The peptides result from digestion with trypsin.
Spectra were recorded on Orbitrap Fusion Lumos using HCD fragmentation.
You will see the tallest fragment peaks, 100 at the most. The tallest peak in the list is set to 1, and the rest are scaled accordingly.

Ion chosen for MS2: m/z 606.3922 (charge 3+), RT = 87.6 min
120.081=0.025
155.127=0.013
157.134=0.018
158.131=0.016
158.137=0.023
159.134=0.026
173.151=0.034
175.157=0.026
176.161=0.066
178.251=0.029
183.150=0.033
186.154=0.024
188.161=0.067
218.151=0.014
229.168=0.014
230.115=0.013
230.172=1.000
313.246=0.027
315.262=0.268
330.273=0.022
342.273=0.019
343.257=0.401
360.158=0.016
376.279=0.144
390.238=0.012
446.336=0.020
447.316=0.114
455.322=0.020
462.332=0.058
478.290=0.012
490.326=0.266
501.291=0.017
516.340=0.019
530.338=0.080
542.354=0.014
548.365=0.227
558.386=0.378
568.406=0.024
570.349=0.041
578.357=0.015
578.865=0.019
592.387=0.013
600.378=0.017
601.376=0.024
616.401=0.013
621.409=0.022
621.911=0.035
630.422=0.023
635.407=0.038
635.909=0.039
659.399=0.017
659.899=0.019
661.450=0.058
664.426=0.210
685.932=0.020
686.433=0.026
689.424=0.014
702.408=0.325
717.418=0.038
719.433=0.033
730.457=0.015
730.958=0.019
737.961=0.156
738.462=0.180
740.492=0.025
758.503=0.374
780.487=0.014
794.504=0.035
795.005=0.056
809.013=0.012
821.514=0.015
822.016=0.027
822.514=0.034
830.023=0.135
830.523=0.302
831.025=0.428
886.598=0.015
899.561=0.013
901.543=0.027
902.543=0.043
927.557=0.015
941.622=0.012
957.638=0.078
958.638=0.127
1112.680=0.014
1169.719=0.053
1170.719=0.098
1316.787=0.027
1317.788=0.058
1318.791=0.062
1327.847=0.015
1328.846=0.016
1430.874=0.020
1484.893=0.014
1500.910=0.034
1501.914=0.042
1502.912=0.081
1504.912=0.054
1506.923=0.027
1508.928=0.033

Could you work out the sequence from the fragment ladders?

Given a precursor m/z of 606.3922 and a charge of 3+, the neutral mass equals 1816.155 Da.

The y-ion series, read from the C-terminus, with a start of 19.018 (water plus a proton):
y1 376.279: +357.261 = K(+229.16)
y2 447.316: +71.037 = A
y3 548.365: +101.049 = T
y4 661.450: +113.085 = L/I
y5 758.503: +97.053 = P
y(n) 1327.847: +569.344 = a gap that this step does not resolve
Intact peptide (MH+) less the final y ion: 489.32 = a mass that would fit F + L/I, after taking off the terminal +229.16

b ions, from the N-terminus, starting at a proton (1.007):
b1 343.257: +342.250 = L/I with the terminal +229.16
b2 490.326: +147.069 = F
b4 702.408: +212.082 = a mass that would fit D + P

The complement of y 758.503 lies 357.26 from b 702.408: K(+229.16)

These steps get as far as (+229.16)-LF<212.082>K(+229.16)PLTAK(+229.16), leaving the gaps open. I and L are not distinguished.

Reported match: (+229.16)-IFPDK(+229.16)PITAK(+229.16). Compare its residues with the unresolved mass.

The gap of 212.082 is PD, calculated 212.080.
Its calculated mass is 1816.143 Da, and the precursor gives 1816.155.

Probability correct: 99%
Peak labels:
y1	376.28
y2	447.32
y3	548.37
y4	661.45
y5	758.50
y6^2	558.39
y8	1327.85
y8^2	664.43
y9^2	737.96
b1	343.26
b2	490.33
b4	702.41
b5^2	530.34
b6^2	578.87
b7^2	635.41
b8^2	685.93
y5-H2O	740.49
b6-NH3^2	570.35
a1	315.26
a2	462.33
internal-FPD	360.16
internal-K(+229.16)P	455.32
internal-K(+229.16)PI	568.41
internal-FPDK(+229.16)	717.42
internal-PDK(+229.16)PI	780.49
Imm-F	120.08
intact tag	230.17
b7^2 isotope	635.91
b8^2 isotope	686.43
y9^2 isotope	738.46
y8 isotope	1328.85